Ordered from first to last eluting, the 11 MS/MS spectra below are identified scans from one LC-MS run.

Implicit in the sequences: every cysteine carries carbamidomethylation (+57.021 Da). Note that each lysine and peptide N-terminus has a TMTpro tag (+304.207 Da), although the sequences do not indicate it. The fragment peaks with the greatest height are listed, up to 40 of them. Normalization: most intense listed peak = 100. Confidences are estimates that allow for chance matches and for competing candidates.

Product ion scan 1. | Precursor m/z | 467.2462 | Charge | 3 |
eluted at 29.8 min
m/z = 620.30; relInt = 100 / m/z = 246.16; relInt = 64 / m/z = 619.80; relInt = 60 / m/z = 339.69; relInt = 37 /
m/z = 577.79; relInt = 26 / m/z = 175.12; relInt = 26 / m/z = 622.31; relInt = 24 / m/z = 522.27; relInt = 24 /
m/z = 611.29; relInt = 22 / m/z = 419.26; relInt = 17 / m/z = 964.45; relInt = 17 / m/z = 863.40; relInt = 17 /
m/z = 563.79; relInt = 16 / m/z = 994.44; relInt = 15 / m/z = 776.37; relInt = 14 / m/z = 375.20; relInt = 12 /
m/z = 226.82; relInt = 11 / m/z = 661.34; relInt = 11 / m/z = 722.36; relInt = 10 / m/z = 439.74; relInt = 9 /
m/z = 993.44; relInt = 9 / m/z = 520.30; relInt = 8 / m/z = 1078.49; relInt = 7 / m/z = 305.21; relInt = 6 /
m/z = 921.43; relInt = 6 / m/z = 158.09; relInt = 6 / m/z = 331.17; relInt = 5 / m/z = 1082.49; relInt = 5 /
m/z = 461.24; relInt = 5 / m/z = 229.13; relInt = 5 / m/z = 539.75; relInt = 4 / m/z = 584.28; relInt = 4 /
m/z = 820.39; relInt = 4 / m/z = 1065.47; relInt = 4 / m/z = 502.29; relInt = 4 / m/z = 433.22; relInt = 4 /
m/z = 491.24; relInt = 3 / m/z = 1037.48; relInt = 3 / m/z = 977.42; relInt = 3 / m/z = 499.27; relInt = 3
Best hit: NTSDRFEAR
Conf.: almost certain
Alternatives: none
Mods: only the fixed ones
Precursor mass error: -0.6 ppm
Bond coverage: 7 of 8
Marked peaks:
* 175.12 = y1+
* 246.16 = y2+
* 375.20 = y3+
* 522.27 = y4+
* 339.69 = y5++
* 491.24 = y8++
* 419.26 = b1+
* 520.30 = b2+
* 722.36 = b4+
* 439.74 = b5++
* 577.79 = b7++
* 158.09 = y1-NH3+
* 229.13 = y2-NH3+
* 661.34 = y5-NH3+
* 331.17 = y5-NH3++
* 776.37 = y6-NH3+
* 863.40 = y7-NH3+
* 964.45 = y8-NH3+
* 502.29 = b2-H2O+
* 461.24 = parent-H2O+++
* 433.22 = internal RFE
* 305.21 = whole tag

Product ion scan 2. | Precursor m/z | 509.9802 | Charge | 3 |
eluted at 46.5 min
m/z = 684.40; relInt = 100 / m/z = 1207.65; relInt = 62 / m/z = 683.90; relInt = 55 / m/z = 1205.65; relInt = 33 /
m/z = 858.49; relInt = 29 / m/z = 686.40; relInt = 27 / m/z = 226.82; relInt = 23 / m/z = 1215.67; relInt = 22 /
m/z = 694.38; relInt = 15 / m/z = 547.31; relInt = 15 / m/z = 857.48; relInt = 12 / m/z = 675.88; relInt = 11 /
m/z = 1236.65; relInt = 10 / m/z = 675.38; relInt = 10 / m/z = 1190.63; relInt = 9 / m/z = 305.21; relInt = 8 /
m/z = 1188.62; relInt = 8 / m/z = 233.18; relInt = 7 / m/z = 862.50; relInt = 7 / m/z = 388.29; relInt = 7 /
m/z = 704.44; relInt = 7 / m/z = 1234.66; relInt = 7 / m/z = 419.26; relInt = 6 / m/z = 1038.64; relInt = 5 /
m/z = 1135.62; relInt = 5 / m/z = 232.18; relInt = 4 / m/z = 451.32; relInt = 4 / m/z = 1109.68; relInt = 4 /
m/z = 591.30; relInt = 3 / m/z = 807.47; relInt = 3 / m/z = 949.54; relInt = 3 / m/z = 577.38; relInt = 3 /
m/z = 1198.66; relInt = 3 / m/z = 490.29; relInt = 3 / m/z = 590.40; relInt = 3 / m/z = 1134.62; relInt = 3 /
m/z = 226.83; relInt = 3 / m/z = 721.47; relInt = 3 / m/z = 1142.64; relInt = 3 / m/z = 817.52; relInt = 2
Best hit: NAGFINKR
Conf.: highly likely
Alternatives: none
Mods: only the fixed ones
Precursor mass error: +0.6 ppm
Bond coverage: 5 of 7
Marked peaks:
* 721.47 = y3+
* 1038.64 = y6+
* 1109.68 = y7+
* 419.26 = b1+
* 490.29 = b2+
* 547.31 = b3+
* 694.38 = b4+
* 807.47 = b5+
* 590.40 = y2-NH3+
* 704.44 = y3-NH3+
* 817.52 = y4-NH3+
* 305.21 = whole tag

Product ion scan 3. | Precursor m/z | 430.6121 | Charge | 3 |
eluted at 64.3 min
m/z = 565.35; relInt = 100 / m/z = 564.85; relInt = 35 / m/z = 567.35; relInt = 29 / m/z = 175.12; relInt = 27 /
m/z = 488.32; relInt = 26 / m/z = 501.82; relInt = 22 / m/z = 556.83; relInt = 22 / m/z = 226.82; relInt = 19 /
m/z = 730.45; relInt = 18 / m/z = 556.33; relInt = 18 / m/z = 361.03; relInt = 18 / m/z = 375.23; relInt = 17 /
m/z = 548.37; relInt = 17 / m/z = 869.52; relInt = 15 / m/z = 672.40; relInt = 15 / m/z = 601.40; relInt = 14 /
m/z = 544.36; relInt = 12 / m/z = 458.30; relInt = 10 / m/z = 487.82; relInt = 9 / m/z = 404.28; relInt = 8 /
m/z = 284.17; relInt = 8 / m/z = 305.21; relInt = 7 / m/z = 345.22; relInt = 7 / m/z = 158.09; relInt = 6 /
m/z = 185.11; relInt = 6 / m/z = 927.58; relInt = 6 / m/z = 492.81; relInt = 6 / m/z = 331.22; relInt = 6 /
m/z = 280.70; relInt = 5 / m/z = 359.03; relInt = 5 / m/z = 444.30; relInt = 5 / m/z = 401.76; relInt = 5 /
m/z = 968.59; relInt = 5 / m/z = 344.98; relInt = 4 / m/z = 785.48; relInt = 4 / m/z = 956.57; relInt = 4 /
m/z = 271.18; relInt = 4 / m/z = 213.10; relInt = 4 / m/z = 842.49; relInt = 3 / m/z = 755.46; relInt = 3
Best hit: VREILSLR
Conf.: almost certain
Alternatives: none
Mods: only the fixed ones
Precursor mass error: -0.5 ppm
Bond coverage: 7 of 7
Marked peaks:
* 175.12 = y1+
* 375.23 = y3+
* 488.32 = y4+
* 601.40 = y5+
* 730.45 = y6+
* 404.28 = b1+
* 280.70 = b2++
* 345.22 = b3++
* 401.76 = b4++
* 458.30 = b5++
* 501.82 = b6++
* 158.09 = y1-NH3+
* 271.18 = y2-NH3+
* 869.52 = y7-NH3+
* 672.40 = b3-NH3+
* 785.48 = b4-NH3+
* 492.81 = b6-H2O++
* 305.21 = whole tag

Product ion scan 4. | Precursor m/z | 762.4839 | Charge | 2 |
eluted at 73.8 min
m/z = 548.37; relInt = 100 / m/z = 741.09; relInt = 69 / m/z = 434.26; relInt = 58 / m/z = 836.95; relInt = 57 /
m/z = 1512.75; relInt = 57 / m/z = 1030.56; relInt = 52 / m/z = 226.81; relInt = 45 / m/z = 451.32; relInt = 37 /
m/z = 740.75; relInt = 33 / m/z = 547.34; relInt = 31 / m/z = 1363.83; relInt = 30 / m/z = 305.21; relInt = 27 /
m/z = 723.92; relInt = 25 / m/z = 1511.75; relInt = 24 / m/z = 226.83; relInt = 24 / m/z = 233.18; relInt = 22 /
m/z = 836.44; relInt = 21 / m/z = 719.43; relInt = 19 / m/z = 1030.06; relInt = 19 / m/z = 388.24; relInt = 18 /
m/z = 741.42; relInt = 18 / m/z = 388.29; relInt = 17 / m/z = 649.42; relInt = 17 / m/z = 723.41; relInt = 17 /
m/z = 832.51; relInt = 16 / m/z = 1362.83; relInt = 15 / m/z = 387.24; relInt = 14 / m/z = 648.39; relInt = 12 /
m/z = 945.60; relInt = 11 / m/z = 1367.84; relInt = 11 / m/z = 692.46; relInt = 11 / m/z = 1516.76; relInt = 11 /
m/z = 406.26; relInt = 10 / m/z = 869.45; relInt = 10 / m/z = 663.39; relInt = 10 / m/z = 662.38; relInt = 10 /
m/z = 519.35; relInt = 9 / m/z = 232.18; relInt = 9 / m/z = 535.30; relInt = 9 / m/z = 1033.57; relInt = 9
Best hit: ETLALLQK
Conf.: almost certain
Alternatives: none
Mods: only the fixed ones
Precursor mass error: -3.1 ppm
Bond coverage: 7 of 7
Marked peaks:
* 451.32 = y1+
* 692.46 = y3+
* 434.26 = b1+
* 535.30 = b2+
* 648.39 = b3+
* 719.43 = b4+
* 832.51 = b5+
* 945.60 = b6+
* 406.26 = a1+
* 305.21 = whole tag

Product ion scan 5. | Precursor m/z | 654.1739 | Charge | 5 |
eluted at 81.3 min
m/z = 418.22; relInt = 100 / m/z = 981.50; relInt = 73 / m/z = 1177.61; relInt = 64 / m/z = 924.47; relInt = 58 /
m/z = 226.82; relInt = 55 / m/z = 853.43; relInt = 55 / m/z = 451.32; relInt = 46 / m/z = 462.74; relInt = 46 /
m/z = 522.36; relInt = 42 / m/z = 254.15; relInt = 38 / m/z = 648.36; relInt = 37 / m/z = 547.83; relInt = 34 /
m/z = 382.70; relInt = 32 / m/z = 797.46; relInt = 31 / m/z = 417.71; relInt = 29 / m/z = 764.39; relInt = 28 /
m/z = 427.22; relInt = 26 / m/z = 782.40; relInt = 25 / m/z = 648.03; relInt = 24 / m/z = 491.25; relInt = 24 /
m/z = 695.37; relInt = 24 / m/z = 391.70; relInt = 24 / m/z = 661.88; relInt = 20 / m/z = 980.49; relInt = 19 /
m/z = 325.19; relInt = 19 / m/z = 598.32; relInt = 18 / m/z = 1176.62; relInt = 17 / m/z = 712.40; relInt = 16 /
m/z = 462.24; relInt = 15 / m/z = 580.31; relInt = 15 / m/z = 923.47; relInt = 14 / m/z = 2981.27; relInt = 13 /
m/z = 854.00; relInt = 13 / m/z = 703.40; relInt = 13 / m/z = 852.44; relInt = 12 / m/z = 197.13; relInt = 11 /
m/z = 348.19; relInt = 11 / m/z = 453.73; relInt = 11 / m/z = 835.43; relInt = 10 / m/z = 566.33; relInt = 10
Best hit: ANGKDIDTIGIPIHWGYEGVAK
Conf.: highly likely
Alternatives: none
Mods: only the fixed ones
Precursor mass error: +1.5 ppm
Bond coverage: 7 of 21
Marked peaks:
* 451.32 = y1+
* 522.36 = y2+
* 547.83 = b5++
* 661.88 = b7++
* 712.40 = b8++
* 797.46 = b10++
* 854.00 = b11++
* 703.40 = b8-H2O++

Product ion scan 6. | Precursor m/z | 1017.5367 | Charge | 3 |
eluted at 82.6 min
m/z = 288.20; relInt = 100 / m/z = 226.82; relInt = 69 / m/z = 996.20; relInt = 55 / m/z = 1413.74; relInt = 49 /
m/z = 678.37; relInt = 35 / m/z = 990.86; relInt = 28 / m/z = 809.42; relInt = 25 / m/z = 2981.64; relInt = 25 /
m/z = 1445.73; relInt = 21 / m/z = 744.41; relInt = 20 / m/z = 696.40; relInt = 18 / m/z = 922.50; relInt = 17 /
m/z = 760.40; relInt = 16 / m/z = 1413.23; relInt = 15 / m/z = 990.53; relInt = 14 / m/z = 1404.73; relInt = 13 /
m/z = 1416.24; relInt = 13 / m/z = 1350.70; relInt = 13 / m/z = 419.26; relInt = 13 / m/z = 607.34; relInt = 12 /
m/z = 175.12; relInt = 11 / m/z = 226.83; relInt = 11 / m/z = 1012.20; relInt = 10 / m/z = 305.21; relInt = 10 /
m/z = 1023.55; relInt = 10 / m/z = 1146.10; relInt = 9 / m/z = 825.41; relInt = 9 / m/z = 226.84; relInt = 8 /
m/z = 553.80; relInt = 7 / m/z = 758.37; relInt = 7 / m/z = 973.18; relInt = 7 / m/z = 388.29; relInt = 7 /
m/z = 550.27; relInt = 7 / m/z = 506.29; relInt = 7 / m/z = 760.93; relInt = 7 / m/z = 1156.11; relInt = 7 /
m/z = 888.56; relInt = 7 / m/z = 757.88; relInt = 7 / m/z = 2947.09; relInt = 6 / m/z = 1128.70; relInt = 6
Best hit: NSTAMLTTFNEVNMKPIM[+15.9949]DLR
Conf.: almost certain
Alternatives: none
Mods: oxidation on M18
Precursor mass error: -0.4 ppm
Bond coverage: 11 of 20
Marked peaks:
* 175.12 = y1+
* 288.20 = y2+
* 550.27 = y4+
* 760.40 = y6+
* 419.26 = b1+
* 506.29 = b2+
* 607.34 = b3+
* 678.37 = b4+
* 809.42 = b5+
* 922.50 = b6+
* 1023.55 = b7+
* 1146.10 = b15++
* 696.40 = y6-CH4SO+
* 1128.70 = y7-CH4SO+
* 996.20 = parent-CH4SO+++
* 305.21 = whole tag

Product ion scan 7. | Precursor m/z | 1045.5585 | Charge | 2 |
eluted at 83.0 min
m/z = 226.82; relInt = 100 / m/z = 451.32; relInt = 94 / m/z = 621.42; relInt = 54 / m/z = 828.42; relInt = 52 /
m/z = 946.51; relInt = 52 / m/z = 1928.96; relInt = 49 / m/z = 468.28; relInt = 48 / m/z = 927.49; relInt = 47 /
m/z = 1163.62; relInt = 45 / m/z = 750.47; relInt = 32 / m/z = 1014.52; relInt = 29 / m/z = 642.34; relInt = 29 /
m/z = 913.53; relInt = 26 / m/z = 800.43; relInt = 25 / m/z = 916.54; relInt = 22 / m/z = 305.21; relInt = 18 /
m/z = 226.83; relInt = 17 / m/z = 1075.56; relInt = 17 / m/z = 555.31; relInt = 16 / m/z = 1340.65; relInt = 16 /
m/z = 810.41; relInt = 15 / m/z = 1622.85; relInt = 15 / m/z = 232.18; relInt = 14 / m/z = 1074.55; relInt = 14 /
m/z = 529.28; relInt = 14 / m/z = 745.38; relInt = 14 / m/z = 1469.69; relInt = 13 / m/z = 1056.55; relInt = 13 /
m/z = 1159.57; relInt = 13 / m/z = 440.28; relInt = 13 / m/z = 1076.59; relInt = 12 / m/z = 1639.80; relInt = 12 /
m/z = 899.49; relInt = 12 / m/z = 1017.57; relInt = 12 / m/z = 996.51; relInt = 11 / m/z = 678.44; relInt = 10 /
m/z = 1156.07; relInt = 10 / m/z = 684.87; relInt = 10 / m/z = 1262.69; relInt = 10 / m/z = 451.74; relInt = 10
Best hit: YSSWVSYYEGIK
Conf.: almost certain
Alternatives: none
Mods: only the fixed ones
Precursor mass error: +0.3 ppm
Bond coverage: 10 of 11
Marked peaks:
* 451.32 = y1+
* 621.42 = y3+
* 750.47 = y4+
* 913.53 = y5+
* 1076.59 = y6+
* 1163.62 = y7+
* 1262.69 = y8+
* 1622.85 = y11+
* 468.28 = b1+
* 555.31 = b2+
* 642.34 = b3+
* 828.42 = b4+
* 927.49 = b5+
* 1014.52 = b6+
* 1340.65 = b8+
* 1469.69 = b9+
* 1639.80 = b11+
* 810.41 = b4-H2O+
* 996.51 = b6-H2O+
* 1159.57 = b7-H2O+
* 440.28 = a1+
* 800.43 = a4+
* 899.49 = a5+
* 305.21 = whole tag

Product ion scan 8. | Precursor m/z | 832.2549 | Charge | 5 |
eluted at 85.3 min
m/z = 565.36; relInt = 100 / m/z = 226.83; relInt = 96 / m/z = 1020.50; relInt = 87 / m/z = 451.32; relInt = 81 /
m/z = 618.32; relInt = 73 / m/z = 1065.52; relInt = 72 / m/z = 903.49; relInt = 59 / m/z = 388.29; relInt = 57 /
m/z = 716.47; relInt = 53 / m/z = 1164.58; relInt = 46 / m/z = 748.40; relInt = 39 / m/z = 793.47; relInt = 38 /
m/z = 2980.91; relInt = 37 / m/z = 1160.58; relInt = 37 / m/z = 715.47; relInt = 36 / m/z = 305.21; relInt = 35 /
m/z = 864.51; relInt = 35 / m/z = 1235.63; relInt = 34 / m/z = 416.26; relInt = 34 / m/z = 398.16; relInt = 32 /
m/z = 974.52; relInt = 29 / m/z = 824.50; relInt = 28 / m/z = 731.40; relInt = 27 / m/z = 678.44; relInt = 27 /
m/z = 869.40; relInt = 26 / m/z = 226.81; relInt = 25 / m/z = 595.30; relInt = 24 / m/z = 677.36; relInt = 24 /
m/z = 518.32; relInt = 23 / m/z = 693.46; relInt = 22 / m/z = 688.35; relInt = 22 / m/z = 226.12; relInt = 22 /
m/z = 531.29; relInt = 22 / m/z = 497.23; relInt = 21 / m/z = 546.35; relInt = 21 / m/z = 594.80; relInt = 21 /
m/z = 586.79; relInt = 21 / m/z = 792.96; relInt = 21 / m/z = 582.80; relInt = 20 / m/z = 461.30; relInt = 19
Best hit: DAWATGNPALRGSSVMFLKPGDQVSVADLNK
Conf.: highly likely
Alternatives: none
Mods: only the fixed ones
Precursor mass error: -4.3 ppm
Bond coverage: 8 of 30
Marked peaks:
* 451.32 = y1+
* 565.36 = y2+
* 678.44 = y3+
* 793.47 = y4+
* 864.51 = y5+
* 677.36 = b3+
* 748.40 = b4+
* 1020.50 = b7+
* 398.16 = internal PGDQ
* 497.23 = internal PGDQV
* 693.46 = internal FLK
* 824.50 = internal MFLK
* 305.21 = whole tag

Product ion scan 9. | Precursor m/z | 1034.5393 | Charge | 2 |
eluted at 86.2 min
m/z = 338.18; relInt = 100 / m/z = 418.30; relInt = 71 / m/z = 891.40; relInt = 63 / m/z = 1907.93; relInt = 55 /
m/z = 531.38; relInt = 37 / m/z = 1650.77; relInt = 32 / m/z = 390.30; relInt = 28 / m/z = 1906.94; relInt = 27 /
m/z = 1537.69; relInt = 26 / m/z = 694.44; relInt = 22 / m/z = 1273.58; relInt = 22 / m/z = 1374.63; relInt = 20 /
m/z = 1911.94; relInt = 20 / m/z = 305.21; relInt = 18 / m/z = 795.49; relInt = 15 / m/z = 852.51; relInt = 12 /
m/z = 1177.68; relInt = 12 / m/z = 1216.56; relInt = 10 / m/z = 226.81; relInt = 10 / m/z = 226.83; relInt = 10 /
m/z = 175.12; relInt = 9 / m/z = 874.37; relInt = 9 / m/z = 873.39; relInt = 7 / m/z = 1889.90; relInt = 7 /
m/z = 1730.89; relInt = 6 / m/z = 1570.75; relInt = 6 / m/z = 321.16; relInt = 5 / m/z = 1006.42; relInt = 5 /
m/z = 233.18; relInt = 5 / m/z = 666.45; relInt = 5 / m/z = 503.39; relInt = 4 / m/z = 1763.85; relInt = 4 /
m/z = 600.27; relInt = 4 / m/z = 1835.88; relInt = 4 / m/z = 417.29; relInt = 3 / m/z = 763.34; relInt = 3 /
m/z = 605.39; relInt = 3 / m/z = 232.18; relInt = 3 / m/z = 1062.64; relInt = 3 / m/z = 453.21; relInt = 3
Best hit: IIYTGPIDQYFDYR
Conf.: almost certain
Alternatives: none
Mods: only the fixed ones
Precursor mass error: +0.1 ppm
Bond coverage: 12 of 13
Marked peaks:
* 175.12 = y1+
* 338.18 = y2+
* 453.21 = y3+
* 600.27 = y4+
* 763.34 = y5+
* 891.40 = y6+
* 1006.42 = y7+
* 1216.56 = y9+
* 1273.58 = y10+
* 1374.63 = y11+
* 1537.69 = y12+
* 1650.77 = y13+
* 418.30 = b1+
* 531.38 = b2+
* 694.44 = b3+
* 795.49 = b4+
* 852.51 = b5+
* 1062.64 = b7+
* 1177.68 = b8+
* 1730.89 = b12+
* 321.16 = y2-NH3+
* 873.39 = y6-H2O+
* 874.37 = y6-NH3+
* 390.30 = a1+
* 503.39 = a2+
* 666.45 = a3+
* 305.21 = whole tag

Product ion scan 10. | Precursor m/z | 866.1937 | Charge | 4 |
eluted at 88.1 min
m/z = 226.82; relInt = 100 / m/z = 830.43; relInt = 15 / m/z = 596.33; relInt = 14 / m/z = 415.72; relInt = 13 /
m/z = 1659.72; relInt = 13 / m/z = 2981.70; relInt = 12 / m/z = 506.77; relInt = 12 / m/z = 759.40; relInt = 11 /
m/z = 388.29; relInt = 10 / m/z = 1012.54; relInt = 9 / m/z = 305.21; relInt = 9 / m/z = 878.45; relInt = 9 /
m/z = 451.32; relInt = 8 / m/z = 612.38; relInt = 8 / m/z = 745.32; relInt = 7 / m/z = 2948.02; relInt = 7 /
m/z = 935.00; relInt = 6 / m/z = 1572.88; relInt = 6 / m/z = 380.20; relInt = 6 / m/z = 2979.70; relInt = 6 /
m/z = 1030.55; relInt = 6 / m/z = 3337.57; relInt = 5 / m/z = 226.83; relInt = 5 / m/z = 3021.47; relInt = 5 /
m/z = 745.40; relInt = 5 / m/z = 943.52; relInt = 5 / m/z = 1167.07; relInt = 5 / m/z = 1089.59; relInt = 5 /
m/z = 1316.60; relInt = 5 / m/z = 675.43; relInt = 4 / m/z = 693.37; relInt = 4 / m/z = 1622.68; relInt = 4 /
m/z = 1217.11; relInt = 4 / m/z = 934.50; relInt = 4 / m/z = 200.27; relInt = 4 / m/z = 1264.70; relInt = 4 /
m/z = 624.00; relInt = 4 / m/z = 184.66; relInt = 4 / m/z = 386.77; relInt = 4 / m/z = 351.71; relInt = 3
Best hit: YQYALSVLEKPMDFTGNDTYNLDR
Conf.: highly likely
Alternatives: none
Mods: only the fixed ones
Precursor mass error: -0.4 ppm
Bond coverage: 6 of 23
Marked peaks:
* 1167.07 = y17++
* 596.33 = b2+
* 759.40 = b3+
* 830.43 = b4+
* 943.52 = b5+
* 1030.55 = b6+
* 1012.54 = b6-H2O+
* 305.21 = whole tag

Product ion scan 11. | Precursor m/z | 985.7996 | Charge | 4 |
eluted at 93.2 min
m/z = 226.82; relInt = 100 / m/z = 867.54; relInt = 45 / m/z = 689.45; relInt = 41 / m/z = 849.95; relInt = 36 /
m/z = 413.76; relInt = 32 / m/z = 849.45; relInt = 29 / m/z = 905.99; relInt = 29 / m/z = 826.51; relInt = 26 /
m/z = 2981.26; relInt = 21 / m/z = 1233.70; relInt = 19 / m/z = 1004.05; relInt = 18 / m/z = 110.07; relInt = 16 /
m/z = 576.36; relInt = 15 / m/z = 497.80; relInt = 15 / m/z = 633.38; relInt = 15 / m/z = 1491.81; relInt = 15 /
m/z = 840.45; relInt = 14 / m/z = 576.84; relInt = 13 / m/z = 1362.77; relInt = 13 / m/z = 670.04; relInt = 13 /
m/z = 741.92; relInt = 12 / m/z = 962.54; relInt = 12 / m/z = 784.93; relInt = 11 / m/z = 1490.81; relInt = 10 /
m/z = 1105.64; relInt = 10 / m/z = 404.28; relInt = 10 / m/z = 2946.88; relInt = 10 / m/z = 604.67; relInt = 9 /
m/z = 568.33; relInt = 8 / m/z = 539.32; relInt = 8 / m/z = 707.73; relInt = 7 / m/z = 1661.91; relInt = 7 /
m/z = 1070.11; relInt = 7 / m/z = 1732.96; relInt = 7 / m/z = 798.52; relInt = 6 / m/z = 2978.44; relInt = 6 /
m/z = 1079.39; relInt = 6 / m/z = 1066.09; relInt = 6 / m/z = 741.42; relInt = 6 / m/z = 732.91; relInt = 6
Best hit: VTAIHPATGISESELLTLAAAVEQGATHPLAQAIVR
Conf.: highly likely
Alternatives: none
Mods: only the fixed ones
Precursor mass error: -1.5 ppm
Bond coverage: 16 of 35
Marked peaks:
* 867.54 = y8+
* 1105.64 = y10+
* 1233.70 = y12+
* 1490.81 = y14+
* 404.28 = b1+
* 576.36 = b3+
* 689.45 = b4+
* 826.51 = b5+
* 413.76 = b5++
* 497.80 = b7++
* 576.84 = b9++
* 633.38 = b10++
* 741.42 = b12++
* 784.93 = b13++
* 849.45 = b14++
* 905.99 = b15++
* 962.54 = b16++
* 539.32 = b8-H2O++
* 840.45 = b14-H2O++
* 1004.05 = b17-H2O++
* 798.52 = a5+
* 110.07 = H immonium
* 849.95 = b14++ M+1
* 1491.81 = y14+ M+1

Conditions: Digestion protease: trypsin. Instrument of acquisition: Orbitrap Fusion Lumos.